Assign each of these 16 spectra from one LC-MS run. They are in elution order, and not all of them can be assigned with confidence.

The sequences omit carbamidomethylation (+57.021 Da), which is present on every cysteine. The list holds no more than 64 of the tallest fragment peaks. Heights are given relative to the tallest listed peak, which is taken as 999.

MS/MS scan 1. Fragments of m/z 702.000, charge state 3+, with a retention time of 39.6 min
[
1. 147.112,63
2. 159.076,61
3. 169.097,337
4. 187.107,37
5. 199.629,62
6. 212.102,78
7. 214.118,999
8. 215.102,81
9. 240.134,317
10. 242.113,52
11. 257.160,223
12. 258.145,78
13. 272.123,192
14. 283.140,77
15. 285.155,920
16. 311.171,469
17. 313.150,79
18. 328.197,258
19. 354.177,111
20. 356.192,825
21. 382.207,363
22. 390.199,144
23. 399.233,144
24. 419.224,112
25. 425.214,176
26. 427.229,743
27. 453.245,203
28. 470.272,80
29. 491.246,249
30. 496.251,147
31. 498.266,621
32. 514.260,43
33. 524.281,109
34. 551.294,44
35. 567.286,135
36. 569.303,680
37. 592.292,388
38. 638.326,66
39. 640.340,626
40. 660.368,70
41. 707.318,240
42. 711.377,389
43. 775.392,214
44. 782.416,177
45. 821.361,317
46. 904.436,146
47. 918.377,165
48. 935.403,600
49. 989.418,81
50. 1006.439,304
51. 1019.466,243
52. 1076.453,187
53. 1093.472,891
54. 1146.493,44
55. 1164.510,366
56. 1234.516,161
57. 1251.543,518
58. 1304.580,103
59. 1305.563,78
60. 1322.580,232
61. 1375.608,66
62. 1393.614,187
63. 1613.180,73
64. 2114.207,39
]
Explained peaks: 147.11 y1 +K, 390.20 y3 +NE, 491.25 y4 +T, 592.29 y5 +T, 707.32 y6 +D, 821.36 y7 +N, 935.40 y8 +N, 1006.44 y9 +A, 1093.47 y10 +S, 1164.51 y11 +A, 1251.54 y12 +S, 1322.58 y13 +A, 1393.61 y14 +A, 214.12 b3 +AAA, 285.16 b4 +A, 356.19 b5 +A, 427.23 b6 +A, 498.27 b7 +A, 569.30 b8 +A, 640.34 b9 +A, 711.38 b10 +A, 782.42 b11 +A, 258.15 y2-H2O, 918.38 y8-NH3, 989.42 y9-NH3, 1076.45 y10-NH3, 1146.49 y11-H2O, 1234.52 y12-NH3, 1304.58 y13-H2O, 1305.56 y13-NH3, 1375.61 y14-H2O, 551.29 b8-H2O, 257.16 a4, 328.20 a5, 399.23 a6, 470.27 a7, 159.08 internal AS
Shortlist: {"AAAAAAAAAAAASASANNDTTNEK": "99%"}

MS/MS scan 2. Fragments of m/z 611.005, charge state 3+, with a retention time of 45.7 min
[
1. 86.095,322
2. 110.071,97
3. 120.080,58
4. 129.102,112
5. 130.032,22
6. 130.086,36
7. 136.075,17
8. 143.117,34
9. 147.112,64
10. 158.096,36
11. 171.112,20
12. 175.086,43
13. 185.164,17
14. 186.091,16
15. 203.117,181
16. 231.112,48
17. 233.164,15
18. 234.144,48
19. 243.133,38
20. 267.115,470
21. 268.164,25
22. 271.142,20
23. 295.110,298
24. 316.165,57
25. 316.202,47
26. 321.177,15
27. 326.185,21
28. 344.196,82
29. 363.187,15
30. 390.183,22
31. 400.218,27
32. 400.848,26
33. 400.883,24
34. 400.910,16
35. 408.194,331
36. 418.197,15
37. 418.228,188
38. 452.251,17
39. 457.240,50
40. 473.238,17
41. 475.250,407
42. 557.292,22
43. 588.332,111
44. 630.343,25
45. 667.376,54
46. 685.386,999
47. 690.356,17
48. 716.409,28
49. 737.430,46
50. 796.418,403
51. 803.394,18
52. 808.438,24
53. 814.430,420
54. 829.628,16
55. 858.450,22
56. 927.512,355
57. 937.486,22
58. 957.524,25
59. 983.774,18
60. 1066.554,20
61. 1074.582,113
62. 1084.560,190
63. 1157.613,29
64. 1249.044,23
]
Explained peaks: 147.11 y1 +K, 363.19 y3 +SE, 630.34 y6 +PAV, 858.45 y8 +DL, 957.52 y9 +V, 737.43 b8, 685.39 b14++, 129.10 y1-H2O, 130.09 y1-NH3, 268.16 b3-NH3, 271.14 internal GVN, 86.10 imm L/I, 110.07 imm H
Shortlist: {"KGVNLPGAHVDLPAVSEK": "90%"}
Likely also present: M[+15.9949]FIEPLGPSSK, charge 2, m/z 611.31; its peaks: 234.14 y2, 295.11 b2, 321.18 y3, 408.19 b3, 418.23 y4, 475.25 y5, 588.33 y6, 814.43 y8, 927.51 y9, 1074.58 y10

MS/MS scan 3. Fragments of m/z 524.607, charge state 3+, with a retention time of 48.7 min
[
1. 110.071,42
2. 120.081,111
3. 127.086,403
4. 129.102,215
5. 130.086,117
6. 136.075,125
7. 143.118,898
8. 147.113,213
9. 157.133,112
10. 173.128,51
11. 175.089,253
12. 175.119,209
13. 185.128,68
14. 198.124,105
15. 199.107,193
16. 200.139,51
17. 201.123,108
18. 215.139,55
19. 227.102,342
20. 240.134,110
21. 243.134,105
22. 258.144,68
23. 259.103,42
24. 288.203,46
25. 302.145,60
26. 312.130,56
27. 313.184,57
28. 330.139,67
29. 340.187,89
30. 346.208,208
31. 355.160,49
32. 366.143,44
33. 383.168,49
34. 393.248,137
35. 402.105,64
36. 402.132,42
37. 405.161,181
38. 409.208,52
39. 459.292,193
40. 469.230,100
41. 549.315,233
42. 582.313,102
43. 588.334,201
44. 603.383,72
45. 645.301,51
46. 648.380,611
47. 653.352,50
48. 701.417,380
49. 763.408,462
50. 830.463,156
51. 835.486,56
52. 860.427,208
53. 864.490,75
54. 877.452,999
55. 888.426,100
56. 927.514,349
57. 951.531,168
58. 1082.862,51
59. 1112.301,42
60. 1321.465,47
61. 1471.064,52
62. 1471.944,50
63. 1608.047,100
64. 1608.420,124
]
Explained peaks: 147.11 y1 +K, 346.21 y3 +AQ, 459.29 y4 +I, 588.33 y5 +E, 701.42 y6 +I, 830.46 y7 +E, 927.51 y8 +P, 645.30 b8, 129.10 y1-H2O, 130.09 y1-NH3, 258.14 y2-NH3, 175.09 a2, 259.10 internal SGGG, 313.18 internal IAQ, 340.19 internal PEI, 355.16 internal GAPE, 469.23 internal PEIE, 582.31 internal PEIEI, 653.35 internal PEIEIA
Shortlist: {"AMISGGGAPEIEIAQK": "90%"}

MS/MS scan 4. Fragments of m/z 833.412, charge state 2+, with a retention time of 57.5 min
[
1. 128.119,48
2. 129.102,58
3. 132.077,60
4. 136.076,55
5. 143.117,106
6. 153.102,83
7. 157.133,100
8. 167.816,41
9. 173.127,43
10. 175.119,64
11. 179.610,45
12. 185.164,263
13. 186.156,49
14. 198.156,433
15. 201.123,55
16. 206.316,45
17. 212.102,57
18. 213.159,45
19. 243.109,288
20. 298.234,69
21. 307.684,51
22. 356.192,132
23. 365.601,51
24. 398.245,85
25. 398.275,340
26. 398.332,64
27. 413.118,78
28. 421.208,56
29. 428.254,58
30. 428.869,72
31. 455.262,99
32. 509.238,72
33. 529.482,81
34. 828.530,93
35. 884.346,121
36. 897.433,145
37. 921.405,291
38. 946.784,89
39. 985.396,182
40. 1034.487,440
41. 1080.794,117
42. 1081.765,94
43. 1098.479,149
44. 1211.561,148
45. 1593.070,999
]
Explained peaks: 509.24 y5, 884.35 y8 +EMD, 985.40 y9 +T, 1098.48 y10 +L, 1211.56 y11 +L, 213.16 b2 +VI, 455.26 b4 +NQ, 129.10 y1-H2O, 201.12 y2-NH3, 1034.49 y10-CH4SO, 185.16 a2
Shortlist: {"VINQLLTEMDGM[+15.9949]SAK": "85%"}

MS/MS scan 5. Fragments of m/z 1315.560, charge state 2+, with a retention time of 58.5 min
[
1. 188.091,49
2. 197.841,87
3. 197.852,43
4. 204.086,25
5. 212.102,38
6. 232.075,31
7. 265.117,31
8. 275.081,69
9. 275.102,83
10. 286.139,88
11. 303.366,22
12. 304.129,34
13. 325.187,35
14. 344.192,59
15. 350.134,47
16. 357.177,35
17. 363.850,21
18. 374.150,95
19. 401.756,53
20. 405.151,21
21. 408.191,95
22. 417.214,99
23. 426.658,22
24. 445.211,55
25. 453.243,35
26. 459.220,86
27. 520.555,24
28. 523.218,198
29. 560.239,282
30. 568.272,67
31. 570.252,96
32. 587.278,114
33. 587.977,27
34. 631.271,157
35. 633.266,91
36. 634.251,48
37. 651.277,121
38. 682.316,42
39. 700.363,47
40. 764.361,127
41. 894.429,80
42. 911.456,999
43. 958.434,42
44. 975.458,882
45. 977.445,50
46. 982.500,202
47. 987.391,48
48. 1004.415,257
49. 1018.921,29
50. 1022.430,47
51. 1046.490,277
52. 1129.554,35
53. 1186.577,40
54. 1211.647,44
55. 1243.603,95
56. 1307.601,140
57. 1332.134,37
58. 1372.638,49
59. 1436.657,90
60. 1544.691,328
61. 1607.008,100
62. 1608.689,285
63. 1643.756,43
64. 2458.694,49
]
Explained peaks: 408.19 y3 +NM[+15.9949]K, 523.22 y4 +D, 651.28 y5 +Q, 764.36 y6 +I, 975.46 y8 +PN, 1046.49 y9 +A, 1307.60 y12 +GGF, 1436.66 y13 +E, 1608.69 y15 +GD, 350.13 b3 +EYG, 1022.43 b9, 344.19 y3-CH4SO, 459.22 y4-CH4SO, 587.28 y5-CH4SO, 633.27 y5-H2O, 634.25 y5-NH3, 700.36 y6-CH4SO, 911.46 y8-CH4SO, 958.43 y8-NH3, 982.50 y9-CH4SO, 1186.58 y11-CH4SO, 1243.60 y12-CH4SO, 1544.69 y15-CH4SO, 1643.76 y16-CH4SO, 275.10 b2-H2O, 445.21 b4-H2O, 560.24 b5-H2O, 631.27 b6-H2O, 1004.42 b9-H2O, 265.12 a2, 212.10 internal PN, 232.08 internal AC, 275.08 internal CN, 286.14 internal GLD, 325.19 internal PNI, 357.18 internal IQD, 374.15 internal CNV, 453.24 internal PNIQ, 568.27 internal PNIQD, 682.32 internal PNIQDN
Shortlist: {"EYGLDACNVGDEGGFAPNIQDNM[+15.9949]K": "90%"}

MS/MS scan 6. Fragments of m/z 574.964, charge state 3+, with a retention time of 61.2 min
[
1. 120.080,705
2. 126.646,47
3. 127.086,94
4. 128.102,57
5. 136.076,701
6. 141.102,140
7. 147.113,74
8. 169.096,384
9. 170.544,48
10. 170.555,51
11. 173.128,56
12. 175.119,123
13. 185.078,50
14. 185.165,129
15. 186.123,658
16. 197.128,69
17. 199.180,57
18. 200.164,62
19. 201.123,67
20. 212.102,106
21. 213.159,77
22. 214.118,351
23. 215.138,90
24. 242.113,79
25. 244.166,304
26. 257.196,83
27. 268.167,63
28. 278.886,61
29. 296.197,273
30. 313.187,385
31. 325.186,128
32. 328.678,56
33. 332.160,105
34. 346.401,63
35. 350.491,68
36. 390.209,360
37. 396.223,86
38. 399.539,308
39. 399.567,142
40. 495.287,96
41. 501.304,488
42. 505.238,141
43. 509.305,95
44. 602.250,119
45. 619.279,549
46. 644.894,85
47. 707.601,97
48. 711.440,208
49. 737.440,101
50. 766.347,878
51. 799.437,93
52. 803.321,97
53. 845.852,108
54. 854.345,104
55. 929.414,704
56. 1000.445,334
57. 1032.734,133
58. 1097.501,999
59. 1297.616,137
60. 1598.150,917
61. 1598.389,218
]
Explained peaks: 175.12 y1 +R, 390.21 y3 +SQ, 505.24 y4 +D, 619.28 y5 +N, 766.35 y6 +F, 929.41 y7 +Y, 1000.45 y8 +A, 1097.50 y9 +P, 1297.62 y11 +TV, 214.12 b2 +NV, 313.19 b3 +V, 602.25 y5-NH3, 509.31 b5-H2O, 186.12 a2, 141.10 internal PA-CO, 169.10 internal PA, 173.13 internal TV-CO, 185.17 internal VI-CO, 197.13 internal VP, 201.12 internal TV, 213.16 internal VI, 215.14 internal IT, 268.17 internal VPA, 332.16 internal PAY, 120.08 imm F, 136.08 imm Y
Shortlist: {"NVVITVPAYFNDSQR": "99%"}

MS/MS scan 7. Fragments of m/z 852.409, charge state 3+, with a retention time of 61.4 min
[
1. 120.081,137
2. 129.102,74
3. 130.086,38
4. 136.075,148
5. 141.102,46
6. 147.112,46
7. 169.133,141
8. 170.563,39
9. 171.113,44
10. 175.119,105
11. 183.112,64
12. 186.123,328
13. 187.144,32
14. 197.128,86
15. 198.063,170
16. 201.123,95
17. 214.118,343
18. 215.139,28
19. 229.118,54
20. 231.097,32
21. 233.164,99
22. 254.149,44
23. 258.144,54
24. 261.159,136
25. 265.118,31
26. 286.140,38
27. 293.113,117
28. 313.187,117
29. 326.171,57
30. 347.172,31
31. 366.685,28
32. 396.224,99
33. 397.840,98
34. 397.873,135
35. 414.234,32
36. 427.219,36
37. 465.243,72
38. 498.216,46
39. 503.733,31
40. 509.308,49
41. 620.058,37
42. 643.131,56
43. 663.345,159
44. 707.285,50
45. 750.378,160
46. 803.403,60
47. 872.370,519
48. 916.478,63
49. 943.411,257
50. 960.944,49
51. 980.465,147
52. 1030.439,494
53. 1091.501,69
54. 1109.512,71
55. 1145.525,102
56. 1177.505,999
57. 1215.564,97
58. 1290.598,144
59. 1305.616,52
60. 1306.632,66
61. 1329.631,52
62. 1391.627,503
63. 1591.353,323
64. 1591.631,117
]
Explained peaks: 147.11 y1 +K, 465.24 y5, 663.35 y7 +PT, 750.38 y8 +S, 980.47 y10 +TE, 1109.51 y11 +E, 1305.62 y13 +PV, 229.12 b2 +EV, 707.29 b6, 129.10 y1-H2O, 130.09 y1-NH3, 186.12 y2-H2O, 366.69 y8-H2O++, 1091.50 y11-H2O, 201.12 a2, 120.08 imm F, 136.08 imm Y
Shortlist: {"EVYEGEVTELTPVETESPTGGFGK": "90%"}

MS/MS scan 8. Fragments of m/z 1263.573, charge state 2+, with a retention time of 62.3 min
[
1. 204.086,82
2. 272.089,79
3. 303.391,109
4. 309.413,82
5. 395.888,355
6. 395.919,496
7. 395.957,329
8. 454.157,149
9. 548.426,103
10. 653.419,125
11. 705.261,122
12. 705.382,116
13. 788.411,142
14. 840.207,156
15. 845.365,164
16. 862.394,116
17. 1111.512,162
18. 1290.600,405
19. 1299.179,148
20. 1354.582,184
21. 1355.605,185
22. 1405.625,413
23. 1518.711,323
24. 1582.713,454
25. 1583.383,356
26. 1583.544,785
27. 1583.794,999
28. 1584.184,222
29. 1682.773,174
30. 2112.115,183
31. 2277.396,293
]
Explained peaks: 705.38 y7, 1111.51 y10 +CVM[+15.9949], 1582.71 y15, 845.37 b9, 788.41 y8-CH4SO, 1290.60 y13-CH4SO, 1405.63 y14-CH4SO, 1518.71 y15-CH4SO
Shortlist: {"AESSDVANAVLDGADCVM[+15.9949]LSGETAK": "60%"}

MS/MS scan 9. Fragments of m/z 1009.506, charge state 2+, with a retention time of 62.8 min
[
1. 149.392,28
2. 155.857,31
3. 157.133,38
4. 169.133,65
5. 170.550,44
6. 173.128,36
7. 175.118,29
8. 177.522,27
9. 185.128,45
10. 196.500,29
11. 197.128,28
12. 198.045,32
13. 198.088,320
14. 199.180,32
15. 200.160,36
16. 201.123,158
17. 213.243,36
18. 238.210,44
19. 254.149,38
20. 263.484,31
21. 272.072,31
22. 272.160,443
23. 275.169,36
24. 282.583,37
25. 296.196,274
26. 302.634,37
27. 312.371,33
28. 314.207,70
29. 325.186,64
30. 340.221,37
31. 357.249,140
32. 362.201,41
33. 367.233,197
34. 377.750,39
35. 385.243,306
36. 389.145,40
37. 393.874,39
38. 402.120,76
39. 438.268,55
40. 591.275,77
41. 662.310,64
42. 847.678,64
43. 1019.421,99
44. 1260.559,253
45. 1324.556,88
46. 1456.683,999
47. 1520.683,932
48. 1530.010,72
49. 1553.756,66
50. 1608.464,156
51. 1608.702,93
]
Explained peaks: 275.17 y3 +GAK, 362.20 y4 +S, 591.28 y6 +DN, 662.31 y7 +A, 1324.56 y13, 1520.68 y15 +PV, 201.12 b2 +IS, 314.21 b3 +L, 385.24 b4 +A, 1019.42 y10-CH4SO, 1260.56 y13-CH4SO, 1456.68 y15-CH4SO, 296.20 b3-H2O, 367.23 b4-H2O, 173.13 a2, 357.25 a4, 254.15 internal PVG, 272.16 internal SLA, 325.19 internal PVGA, 438.27 internal PVGAI
Shortlist: {"ISLALPVGAIM[+15.9949]NCADNSGAK": "90%"}

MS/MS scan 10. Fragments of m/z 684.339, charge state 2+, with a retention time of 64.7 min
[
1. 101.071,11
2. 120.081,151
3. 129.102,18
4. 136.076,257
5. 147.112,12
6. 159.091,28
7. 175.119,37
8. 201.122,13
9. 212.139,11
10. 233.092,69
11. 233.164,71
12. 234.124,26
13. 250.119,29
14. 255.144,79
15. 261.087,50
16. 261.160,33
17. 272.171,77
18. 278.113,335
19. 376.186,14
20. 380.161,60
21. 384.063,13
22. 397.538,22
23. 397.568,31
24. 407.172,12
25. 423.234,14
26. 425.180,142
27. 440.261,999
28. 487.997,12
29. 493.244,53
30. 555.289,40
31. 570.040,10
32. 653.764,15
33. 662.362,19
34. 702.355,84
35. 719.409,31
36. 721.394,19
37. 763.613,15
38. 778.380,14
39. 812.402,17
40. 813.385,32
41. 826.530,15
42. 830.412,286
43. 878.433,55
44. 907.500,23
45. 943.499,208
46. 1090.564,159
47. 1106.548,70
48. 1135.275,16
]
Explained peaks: 175.12 y1 +R, 272.17 y2 +P, 440.26 y4 +PA, 555.29 y5 +D, 702.36 y6 +F, 830.41 y7 +Q, 943.50 y8 +L, 1090.56 y9 +F, 278.11 b2 +YN, 425.18 b3 +F, 813.39 b6 +LQF, 255.14 y2-NH3, 423.23 y4-NH3, 812.40 y7-H2O, 261.09 b2-NH3, 407.17 b3-H2O, 250.12 a2, 233.16 internal FL-CO, 261.16 internal FL, 101.07 imm Q, 120.08 imm F, 136.08 imm Y
Shortlist: {"YNFLQFDPAPR": "99%"}

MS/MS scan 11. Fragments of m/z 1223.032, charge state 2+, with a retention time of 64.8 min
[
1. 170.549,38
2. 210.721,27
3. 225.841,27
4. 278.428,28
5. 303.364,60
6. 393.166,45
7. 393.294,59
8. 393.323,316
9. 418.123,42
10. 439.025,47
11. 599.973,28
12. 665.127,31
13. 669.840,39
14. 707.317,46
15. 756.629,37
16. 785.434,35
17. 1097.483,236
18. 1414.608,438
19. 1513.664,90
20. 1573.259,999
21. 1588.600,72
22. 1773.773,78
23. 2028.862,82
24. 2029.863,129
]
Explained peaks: 707.32 y6, 1097.48 y9 +FGW, 1414.61 y12 +TSE, 1513.66 y13 +V, 2029.86 y17, 418.12 internal PCC
Shortlist: {"LTNSPCCVVTSEFGWSANMER": "90%"}

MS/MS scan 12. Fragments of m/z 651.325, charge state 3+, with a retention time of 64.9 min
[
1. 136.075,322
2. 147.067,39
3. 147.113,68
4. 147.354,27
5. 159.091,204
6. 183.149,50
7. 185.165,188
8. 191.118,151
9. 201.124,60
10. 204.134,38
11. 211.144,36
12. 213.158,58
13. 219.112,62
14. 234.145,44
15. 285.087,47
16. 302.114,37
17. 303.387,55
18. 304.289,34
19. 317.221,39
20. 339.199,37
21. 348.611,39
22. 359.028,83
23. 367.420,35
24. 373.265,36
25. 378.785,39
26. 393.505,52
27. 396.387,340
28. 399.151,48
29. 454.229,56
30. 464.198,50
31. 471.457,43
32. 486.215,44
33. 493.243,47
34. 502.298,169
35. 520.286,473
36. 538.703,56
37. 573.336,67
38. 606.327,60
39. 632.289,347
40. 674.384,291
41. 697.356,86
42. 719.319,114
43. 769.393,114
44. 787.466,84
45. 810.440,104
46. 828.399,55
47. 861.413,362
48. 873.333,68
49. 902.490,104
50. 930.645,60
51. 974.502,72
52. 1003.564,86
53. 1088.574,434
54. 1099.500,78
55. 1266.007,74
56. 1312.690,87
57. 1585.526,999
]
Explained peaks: 147.11 y1 +K, 234.15 y2 +S, 464.20 y4 +DD, 632.29 y6 +PA, 719.32 y7 +S, 697.36 b6, 810.44 b7 +L, 339.20 b3-H2O, 201.12 a2, 136.08 imm Y
Shortlist: {"DLKPENLLYFSPADDSK": "90%"}
Likely also present: VLWDLTAGQLGK, charge 2, m/z 650.86; its peaks: 204.13 y2, 213.16 b2, 317.22 y3, 502.30 y5, 573.34 y6, 674.38 y7, 787.47 y8, 902.49 y9, 1088.57 y10

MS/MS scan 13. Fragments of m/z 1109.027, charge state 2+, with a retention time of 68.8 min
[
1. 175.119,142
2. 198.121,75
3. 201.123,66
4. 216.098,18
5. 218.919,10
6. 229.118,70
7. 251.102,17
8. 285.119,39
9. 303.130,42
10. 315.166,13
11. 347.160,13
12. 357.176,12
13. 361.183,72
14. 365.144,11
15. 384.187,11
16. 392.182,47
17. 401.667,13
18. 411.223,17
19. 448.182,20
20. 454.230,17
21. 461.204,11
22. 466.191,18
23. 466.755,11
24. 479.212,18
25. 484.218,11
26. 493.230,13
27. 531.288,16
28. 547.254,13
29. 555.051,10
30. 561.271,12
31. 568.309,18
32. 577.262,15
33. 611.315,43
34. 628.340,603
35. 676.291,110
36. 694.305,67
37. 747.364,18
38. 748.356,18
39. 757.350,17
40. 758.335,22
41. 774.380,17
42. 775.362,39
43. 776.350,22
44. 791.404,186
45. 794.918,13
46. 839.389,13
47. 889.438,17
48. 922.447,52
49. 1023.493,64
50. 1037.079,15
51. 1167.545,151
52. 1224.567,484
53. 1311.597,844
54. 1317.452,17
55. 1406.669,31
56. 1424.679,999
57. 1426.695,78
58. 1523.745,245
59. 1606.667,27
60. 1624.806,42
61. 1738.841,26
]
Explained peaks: 175.12 y1 +R, 361.18 y3 +AD, 531.29 y5 +GI, 628.34 y6 +P, 791.40 y7 +Y, 922.45 y8 +M, 1023.49 y9 +T, 1167.55 y11 +GS, 1224.57 y12 +G, 1311.60 y13 +S, 1424.68 y14 +L, 1523.75 y15 +V, 1624.81 y16 +T, 1738.84 y17 +N, 229.12 b2 +DL, 392.18 b3 +Y, 479.21 b4 +S, 694.31 b6 +NT, 611.32 y6-NH3, 774.38 y7-NH3, 547.25 y10-NH3++, 1406.67 y14-H2O, 461.20 b4-H2O, 676.29 b6-H2O, 775.36 b7-H2O, 776.35 b7-NH3, 889.44 b8-NH3, 201.12 a2, 216.10 internal NT, 251.10 internal YS, 285.12 internal SNT-H2O, 303.13 internal SNT, 315.17 internal NTV, 357.18 internal GIAD, 365.14 internal YSN, 454.23 internal PGIAD, 466.19 internal YSNT
Shortlist: {"DLYSNTVLSGGSTMYPGIADR": "99%"}

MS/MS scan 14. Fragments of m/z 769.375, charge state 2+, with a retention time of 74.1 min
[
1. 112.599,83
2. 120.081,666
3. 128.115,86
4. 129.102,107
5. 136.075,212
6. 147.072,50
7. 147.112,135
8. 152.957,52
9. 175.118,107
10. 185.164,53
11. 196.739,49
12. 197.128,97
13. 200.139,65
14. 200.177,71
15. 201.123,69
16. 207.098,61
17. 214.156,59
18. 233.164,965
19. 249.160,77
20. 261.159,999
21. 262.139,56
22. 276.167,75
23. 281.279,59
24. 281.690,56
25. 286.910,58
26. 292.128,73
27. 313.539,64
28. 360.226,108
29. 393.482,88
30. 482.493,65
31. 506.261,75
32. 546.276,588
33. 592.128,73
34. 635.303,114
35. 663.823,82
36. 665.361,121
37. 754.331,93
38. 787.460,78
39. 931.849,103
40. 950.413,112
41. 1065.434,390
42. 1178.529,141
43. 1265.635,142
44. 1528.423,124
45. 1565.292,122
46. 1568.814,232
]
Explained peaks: 147.11 y1 +K, 262.14 y2 +D, 506.26 y4 +ML, 635.30 y5 +E, 950.41 y8 +EAD, 1065.43 y9 +D, 1178.53 y10 +L, 261.16 b2 +LF, 360.23 b3 +V, 129.10 y1-H2O, 233.16 a2, 120.08 imm F
Shortlist: {"LFVLDEADEMLDK": "99%"}

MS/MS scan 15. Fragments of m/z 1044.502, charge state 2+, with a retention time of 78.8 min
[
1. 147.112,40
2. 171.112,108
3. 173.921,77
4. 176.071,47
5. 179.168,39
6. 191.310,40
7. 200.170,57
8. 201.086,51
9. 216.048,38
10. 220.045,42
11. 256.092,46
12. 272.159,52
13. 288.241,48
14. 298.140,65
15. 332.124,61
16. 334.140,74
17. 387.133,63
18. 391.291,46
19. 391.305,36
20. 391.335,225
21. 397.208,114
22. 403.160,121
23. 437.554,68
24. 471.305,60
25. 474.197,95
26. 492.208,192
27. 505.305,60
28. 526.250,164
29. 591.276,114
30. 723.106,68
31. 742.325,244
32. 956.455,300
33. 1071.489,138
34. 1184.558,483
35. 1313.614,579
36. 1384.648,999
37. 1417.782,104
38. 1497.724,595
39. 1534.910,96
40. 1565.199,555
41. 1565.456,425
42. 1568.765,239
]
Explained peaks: 147.11 y1 +K, 397.21 y3 +SY, 526.25 y4 +E, 742.33 y6 +SE, 956.46 y8 +TL, 1071.49 y9 +D, 1184.56 y10 +L, 1313.61 y11 +E, 1384.65 y12 +A, 1497.72 y13 +I, 1568.77 y14 +A, 171.11 b2 +VA, 591.28 b6, 201.09 internal AE, 272.16 internal SAI, 334.14 internal AFD
Shortlist: {"VAFDSAIAELDTLSEESYK": "99%"}

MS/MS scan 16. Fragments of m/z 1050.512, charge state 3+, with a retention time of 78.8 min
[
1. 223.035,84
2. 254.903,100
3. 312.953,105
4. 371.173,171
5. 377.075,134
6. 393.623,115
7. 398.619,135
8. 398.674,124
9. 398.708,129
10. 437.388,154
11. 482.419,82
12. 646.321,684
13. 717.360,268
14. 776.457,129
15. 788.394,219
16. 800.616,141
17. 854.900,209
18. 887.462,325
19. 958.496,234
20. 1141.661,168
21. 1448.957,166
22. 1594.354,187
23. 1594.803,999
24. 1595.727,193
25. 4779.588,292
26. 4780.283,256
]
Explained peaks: 646.32 y5, 717.36 y6 +A, 788.39 y7 +A, 887.46 y8 +V, 958.50 y9 +A, 371.17 internal PCL
Shortlist: {"TQDEEVGDGTTSVIILSGEM[+15.9949]LAVAAPCLEK": "60%"}

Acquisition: Taxonomy: Schistosoma mansoni. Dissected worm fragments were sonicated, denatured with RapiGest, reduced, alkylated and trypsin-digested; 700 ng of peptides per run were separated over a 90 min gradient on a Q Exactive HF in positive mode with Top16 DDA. Experimental condition: material: esophageal fragment of adult worm; time: adult, 45 days after mouse infection. Proteins were digested with trypsin. Which instrument? Q Exactive HF.